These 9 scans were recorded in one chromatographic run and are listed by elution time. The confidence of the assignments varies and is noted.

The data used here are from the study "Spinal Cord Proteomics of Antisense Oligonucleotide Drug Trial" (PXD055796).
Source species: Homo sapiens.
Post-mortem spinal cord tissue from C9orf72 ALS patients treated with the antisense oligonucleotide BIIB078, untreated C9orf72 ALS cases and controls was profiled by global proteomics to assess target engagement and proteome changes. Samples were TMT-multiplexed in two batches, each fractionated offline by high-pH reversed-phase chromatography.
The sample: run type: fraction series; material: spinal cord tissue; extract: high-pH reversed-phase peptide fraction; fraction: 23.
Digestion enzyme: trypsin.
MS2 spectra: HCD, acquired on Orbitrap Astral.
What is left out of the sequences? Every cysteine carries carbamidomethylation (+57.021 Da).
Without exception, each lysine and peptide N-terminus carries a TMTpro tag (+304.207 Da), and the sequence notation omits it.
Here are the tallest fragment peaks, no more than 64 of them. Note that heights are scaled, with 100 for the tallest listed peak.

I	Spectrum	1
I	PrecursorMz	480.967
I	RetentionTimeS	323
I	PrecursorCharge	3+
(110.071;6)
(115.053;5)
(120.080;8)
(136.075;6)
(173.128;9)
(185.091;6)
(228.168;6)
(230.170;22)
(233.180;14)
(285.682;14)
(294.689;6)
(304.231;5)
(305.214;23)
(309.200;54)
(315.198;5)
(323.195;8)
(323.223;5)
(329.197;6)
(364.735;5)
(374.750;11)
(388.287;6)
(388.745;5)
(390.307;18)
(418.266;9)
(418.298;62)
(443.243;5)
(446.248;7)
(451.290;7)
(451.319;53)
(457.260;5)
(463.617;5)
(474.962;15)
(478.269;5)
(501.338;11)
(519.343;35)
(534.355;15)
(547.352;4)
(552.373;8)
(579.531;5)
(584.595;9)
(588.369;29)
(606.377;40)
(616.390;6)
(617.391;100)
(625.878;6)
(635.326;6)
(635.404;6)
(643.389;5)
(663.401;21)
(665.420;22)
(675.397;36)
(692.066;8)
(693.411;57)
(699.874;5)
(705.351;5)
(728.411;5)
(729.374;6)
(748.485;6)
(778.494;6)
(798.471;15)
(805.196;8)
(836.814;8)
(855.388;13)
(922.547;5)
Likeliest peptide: LTSSLTT[Dehydrated]K
Confidence: tentative, 60%
Other possibilities: LTSSLT[Dehydrated]TK - doubtful, 20%; LTSSITT[Dehydrated]K - doubtful, 5%
Matched peaks for the first candidate: 185.091 -> TT[Dehydrated] internal, 305.214 -> whole tag, 309.200 -> y3-18(2+), 374.750 -> y4(2+), 390.307 -> a1, 418.266 -> y5(2+), 418.298 -> b1, 451.319 -> y1, 474.962 -> prec-18(3+), 501.338 -> b2-18, 519.343 -> b2, 534.355 -> y2, 588.369 -> b3-18, 606.377 -> b3, 617.391 -> y3-18, 635.404 -> y3, 675.397 -> b4-18, 693.411 -> b4, 748.485 -> y4, 922.547 -> y6

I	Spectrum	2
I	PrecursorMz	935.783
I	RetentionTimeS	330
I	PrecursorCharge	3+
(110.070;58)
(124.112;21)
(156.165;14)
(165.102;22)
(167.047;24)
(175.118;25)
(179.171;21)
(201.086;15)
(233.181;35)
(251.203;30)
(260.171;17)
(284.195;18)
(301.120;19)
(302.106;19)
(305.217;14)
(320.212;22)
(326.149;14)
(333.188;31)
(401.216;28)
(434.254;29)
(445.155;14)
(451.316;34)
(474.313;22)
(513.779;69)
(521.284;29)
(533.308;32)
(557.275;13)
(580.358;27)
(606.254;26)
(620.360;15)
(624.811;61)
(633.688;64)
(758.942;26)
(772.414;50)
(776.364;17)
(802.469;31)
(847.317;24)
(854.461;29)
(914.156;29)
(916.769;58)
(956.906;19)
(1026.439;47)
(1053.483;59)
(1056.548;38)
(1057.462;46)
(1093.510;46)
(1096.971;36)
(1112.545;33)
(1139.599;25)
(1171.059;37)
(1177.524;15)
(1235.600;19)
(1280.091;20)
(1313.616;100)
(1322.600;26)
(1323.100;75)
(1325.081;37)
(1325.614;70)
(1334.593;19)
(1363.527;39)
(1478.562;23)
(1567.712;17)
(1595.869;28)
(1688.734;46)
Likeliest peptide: ESVASGDDRAEEDMDEAIEK selected as M+1
Confidence: tentative, 50%
Matched peaks: 434.254 -> b1, 451.316 -> y1, 521.284 -> b2, 580.358 -> y2, 620.360 -> b3, 1057.462 -> y16(2+), 1139.599 -> y7, 1177.524 -> b19(2+)

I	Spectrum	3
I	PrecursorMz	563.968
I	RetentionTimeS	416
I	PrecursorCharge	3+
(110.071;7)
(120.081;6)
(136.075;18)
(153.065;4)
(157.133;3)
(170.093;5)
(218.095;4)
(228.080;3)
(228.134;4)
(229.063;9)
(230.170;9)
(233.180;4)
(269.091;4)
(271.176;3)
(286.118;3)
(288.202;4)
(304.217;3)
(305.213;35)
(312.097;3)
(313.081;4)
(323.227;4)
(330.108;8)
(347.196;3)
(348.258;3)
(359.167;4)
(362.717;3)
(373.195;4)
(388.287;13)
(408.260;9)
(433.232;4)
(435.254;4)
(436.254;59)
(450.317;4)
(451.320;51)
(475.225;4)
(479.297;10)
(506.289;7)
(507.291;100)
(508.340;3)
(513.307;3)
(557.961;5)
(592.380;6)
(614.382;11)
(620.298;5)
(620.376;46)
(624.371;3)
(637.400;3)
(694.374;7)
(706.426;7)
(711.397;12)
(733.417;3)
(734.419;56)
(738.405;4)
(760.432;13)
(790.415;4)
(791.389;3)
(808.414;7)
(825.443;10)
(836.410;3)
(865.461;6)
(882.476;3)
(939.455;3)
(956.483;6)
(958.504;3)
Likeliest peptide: MALNMNN[Ammonia-loss]YK
Confidence: leaning, 70%
Matched peaks: 136.075 -> immonium Y, 228.134 -> LN internal, 305.213 -> whole tag, 408.260 -> a1, 436.254 -> b1, 451.320 -> y1, 479.297 -> a2, 507.291 -> b2, 557.961 -> prec-18(3+), 592.380 -> a3, 614.382 -> y2, 620.376 -> b3, 694.374 -> y3-17, 706.426 -> a4, 711.397 -> y3, 734.419 -> b4, 808.414 -> y4-17, 825.443 -> y4, 865.461 -> b5, 939.455 -> y5-17, 956.483 -> y5

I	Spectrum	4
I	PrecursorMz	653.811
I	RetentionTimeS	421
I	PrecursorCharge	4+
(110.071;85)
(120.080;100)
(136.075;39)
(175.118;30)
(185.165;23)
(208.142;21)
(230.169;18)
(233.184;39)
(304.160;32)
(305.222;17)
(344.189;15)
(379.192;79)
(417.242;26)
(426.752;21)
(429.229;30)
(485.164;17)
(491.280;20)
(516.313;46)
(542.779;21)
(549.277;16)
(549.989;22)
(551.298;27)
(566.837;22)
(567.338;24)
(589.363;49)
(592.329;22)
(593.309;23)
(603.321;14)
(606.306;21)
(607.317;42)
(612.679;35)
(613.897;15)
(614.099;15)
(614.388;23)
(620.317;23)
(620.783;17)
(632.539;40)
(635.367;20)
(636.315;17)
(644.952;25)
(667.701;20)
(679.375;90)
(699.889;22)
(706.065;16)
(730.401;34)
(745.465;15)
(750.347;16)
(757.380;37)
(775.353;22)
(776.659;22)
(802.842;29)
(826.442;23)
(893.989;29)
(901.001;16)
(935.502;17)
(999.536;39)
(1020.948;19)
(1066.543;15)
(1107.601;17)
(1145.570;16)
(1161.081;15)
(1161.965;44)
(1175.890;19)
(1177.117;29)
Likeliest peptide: ADEHVIDQGDDGDNFYVIER selected as M+1
Confidence: confident, 99%
PTMs: only the fixed ones; Calculated monoisotopic mass: 2610.2159 Da; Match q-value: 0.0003
Matched peaks: 110.071 -> immonium H, 120.080 -> immonium F, 136.075 -> immonium Y, 175.118 -> y1, 304.160 -> y2, 379.192 -> b4(2+), 417.242 -> y3, 491.280 -> b2, 516.313 -> y4, 542.779 -> b7(2+), 592.329 -> a3, 620.317 -> b3, 679.375 -> y5, 750.347 -> b11(2+), 757.380 -> b4, 826.442 -> y6, 1066.543 -> b7-18

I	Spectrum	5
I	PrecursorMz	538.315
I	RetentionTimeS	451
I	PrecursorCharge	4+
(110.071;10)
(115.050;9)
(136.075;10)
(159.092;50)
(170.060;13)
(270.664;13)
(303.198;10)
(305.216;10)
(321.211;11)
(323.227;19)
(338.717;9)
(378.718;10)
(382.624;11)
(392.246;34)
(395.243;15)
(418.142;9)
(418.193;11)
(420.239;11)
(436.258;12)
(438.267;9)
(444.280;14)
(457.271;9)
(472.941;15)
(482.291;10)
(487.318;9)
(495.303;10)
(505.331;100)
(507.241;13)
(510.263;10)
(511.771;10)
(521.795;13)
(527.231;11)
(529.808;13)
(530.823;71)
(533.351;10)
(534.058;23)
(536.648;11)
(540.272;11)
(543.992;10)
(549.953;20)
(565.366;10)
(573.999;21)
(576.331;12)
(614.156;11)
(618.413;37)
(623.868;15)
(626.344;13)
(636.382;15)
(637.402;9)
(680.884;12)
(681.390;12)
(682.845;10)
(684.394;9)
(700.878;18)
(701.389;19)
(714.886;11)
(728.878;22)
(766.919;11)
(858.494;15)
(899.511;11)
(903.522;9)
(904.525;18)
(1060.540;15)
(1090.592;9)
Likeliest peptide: SIINGNWAIDRPGK selected as M+1
Confidence: confident, 99%
PTMs: only the fixed ones; Calculated monoisotopic mass: 2148.2301 Da; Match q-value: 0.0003
Matched peaks: 159.092 -> immonium W, 303.198 -> y3(2+), 305.216 -> whole tag, 392.246 -> b1, 487.318 -> b2-18, 495.303 -> y6(2+), 505.331 -> b2, 530.823 -> y7(2+), 618.413 -> b3, 623.868 -> y8(2+), 680.884 -> y9(2+), 681.390 -> y9(2+)+i, 700.878 -> y10-17(2+), 903.522 -> b6, 904.525 -> b6+i

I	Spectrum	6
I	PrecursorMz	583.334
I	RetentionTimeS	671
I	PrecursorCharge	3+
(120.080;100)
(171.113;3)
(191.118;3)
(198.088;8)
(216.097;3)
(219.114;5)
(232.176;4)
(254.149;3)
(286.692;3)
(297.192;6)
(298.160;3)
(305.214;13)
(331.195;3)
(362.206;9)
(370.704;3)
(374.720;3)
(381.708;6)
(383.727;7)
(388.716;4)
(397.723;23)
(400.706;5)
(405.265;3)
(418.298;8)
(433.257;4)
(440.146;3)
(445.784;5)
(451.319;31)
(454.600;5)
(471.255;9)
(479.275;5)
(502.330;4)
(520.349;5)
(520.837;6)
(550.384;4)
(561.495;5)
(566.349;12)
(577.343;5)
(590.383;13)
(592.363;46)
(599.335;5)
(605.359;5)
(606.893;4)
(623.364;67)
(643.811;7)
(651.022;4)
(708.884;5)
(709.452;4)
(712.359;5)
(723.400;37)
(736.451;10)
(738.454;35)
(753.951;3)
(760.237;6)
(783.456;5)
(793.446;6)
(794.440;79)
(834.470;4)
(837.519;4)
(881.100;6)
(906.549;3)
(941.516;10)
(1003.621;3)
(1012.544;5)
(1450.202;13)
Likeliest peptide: SSIMAFAIGN[Deamidated]K
Confidence: confident, 99%
PTMs: deamidation on N10; Calculated monoisotopic mass: 1746.9835 Da; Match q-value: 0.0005
Matched peaks: 120.080 -> immonium F, 171.113 -> IG internal, 191.118 -> AF-28 internal, 219.114 -> AF internal, 305.214 -> whole tag, 451.319 -> y1, 479.275 -> b2, 566.349 -> y2, 592.363 -> b3, 605.359 -> y3-18, 623.364 -> y3, 723.400 -> b4, 736.451 -> y4, 794.440 -> b5, 941.516 -> b6, 1012.544 -> b7

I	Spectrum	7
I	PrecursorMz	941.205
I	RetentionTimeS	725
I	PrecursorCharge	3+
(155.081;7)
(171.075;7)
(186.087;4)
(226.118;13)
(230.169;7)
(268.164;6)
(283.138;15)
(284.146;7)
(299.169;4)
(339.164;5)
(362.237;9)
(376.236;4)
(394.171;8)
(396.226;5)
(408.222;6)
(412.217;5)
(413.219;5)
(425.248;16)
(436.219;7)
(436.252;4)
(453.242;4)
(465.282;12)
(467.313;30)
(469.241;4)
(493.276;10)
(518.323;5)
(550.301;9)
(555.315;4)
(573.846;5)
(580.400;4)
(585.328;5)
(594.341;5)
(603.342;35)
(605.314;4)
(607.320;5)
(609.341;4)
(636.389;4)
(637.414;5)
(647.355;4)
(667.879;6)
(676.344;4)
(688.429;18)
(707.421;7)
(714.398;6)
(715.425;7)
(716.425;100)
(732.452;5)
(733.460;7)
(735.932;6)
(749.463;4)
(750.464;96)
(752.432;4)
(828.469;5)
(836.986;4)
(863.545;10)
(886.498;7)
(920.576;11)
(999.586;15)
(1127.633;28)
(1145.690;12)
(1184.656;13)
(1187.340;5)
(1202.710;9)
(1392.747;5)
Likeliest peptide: none found

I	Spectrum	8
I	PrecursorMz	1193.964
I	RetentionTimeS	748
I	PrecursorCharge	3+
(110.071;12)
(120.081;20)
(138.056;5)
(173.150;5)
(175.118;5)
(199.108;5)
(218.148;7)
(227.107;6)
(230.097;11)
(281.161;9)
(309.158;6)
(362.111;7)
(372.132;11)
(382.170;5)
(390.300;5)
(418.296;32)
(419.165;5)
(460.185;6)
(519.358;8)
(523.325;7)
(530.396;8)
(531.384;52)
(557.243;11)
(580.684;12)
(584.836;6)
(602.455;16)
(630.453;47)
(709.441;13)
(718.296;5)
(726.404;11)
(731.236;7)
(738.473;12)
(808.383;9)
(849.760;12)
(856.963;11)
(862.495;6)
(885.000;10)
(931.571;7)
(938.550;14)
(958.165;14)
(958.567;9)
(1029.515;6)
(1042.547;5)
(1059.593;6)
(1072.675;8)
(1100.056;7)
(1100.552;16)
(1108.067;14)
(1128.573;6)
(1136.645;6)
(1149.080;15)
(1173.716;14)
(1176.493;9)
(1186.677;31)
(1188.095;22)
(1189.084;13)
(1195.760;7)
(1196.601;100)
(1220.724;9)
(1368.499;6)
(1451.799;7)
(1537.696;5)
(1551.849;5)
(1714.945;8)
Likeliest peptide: LLVPCALDPPNPNCYVCASKPEVTVR selected as M+2
Confidence: fairly confident, 90%
PTMs: only the fixed ones; Calculated monoisotopic mass: 3576.8752 Da; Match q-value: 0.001
Matched peaks: 175.118 -> y1, 372.132 -> PNC internal, 390.300 -> a1, 418.296 -> b1, 460.185 -> CALD internal, 531.384 -> b2, 602.455 -> a3, 630.453 -> b3, 856.963 -> y12(2+), 958.567 -> b6, 1186.677 -> b8, 1188.095 -> y18-17(2+), 1196.601 -> y18(2+)

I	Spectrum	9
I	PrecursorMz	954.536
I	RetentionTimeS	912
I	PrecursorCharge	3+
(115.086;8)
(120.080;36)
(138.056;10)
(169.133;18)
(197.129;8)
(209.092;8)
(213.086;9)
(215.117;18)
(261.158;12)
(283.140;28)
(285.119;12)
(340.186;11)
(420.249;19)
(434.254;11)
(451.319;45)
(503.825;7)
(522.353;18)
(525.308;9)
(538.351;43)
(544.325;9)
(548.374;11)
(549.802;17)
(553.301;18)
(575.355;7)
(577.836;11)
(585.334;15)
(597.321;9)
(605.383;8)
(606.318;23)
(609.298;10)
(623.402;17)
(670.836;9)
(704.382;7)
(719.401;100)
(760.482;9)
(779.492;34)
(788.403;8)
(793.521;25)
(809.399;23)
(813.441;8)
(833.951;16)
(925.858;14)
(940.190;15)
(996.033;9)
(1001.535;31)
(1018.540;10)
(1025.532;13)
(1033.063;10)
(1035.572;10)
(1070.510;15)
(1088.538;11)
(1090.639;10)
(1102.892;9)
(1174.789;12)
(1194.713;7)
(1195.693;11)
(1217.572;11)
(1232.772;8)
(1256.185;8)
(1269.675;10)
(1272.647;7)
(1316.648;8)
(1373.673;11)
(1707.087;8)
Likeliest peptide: DWLPGQPVLENLSQSIQLSK selected as M+1
Confidence: leaning, 70%
Other possibilities: DWLPGQPVLEN[Deamidated]LSQSIQLSK - doubtful, 10%; DWLPGQPVLENLSQ[Deamidated]SIQLSK - doubtful, 5%
A deamidated peptide is hard to tell from a heavier isotope of the unmodified one.
Matched peaks for the first candidate: 283.140 -> PGQ internal, 451.319 -> y1, 538.351 -> y2, 553.301 -> PVLEN internal, 606.318 -> b2, 719.401 -> b3, 779.492 -> y4, 1001.535 -> b6, 1090.639 -> y7-17